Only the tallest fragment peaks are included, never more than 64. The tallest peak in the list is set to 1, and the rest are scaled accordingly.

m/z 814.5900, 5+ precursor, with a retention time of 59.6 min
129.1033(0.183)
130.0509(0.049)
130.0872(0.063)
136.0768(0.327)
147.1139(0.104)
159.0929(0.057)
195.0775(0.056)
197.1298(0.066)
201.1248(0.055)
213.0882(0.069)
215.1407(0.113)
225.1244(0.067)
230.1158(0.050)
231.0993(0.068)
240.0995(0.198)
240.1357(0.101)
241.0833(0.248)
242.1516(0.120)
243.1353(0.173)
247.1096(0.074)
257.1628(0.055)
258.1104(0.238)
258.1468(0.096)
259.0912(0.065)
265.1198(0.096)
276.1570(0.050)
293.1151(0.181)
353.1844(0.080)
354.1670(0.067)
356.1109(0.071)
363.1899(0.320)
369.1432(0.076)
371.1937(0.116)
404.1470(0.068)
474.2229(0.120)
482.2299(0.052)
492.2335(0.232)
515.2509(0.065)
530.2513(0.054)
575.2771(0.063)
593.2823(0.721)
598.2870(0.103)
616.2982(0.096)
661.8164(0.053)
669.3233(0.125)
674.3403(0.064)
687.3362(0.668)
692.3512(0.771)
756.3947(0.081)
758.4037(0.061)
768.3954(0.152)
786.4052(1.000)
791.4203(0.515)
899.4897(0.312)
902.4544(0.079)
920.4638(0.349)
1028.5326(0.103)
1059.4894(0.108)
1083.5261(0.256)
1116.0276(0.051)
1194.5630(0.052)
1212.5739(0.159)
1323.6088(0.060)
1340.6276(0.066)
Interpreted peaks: y(1)-H2O = 129.10, y(1)-NH3 = 130.09, immonium Y = 136.08, y(1) = 147.11, immonium W = 159.09, int(VT) = 201.12, int(ET-H2O) = 213.09, int(LE-CO) = 215.14, int(LE-H2O) = 225.12, int(QE-CO) = 230.12, int(ET) = 231.10, int(QE-H2O) = 240.10, b(2)-NH3 = 240.14, int(LQ) = 242.15, int(LE) = 243.14, b(2) = 257.16, int(QE) = 258.11, y(2)-H2O = 258.15, int(EY-CO) = 265.12, y(2) = 276.16, int(EY) = 293.12, int(ELQ-H2O) = 353.18, y(3) = 363.19, int(ELQ) = 371.19, y(4)-H2O = 474.22, y(4) = 492.23, b(4) = 515.25, y(5)-H2O = 575.28, y(5) = 593.28, b(5)-H2O = 598.29, b(5) = 616.30, y(11)-H2O 2+ = 661.82, b(6)-H2O = 669.32, y(6)-H2O = 674.34, b(6) = 687.34, y(6) = 692.35, b(7)-H2O = 768.40, b(7) = 786.41, y(7) = 791.42, b(8) = 899.49, y(8)-H2O = 902.45, y(8) = 920.46, b(9) = 1028.53, b(18) 2+ = 1059.49, y(9) = 1083.53, b(19) 2+ = 1116.03, y(10)-H2O = 1194.56, y(10) = 1212.57, y(11)-NH3 = 1323.61, y(11) = 1340.63
Assignment: KQEETAVLEEDSADWEKELQQELQEYEVVTESEK
Reliability: almost certain
Chemical formula: C174H270N42O70
Theoretical neutral mass: 4067.8859 Da
Explained intensity: 90%
Bond coverage: 20 of 33
Protein: Synapse-associated protein 1 (SYAP1, Q96A49)
Protein positions: 302-335
Neutral mass: 4067.914 Da
Stretches of unproven order: K1-Q2, E10-E18, Q20-L23

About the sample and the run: Sample species: Homo sapiens. The digesting enzyme was trypsin. Fragmented using HCD.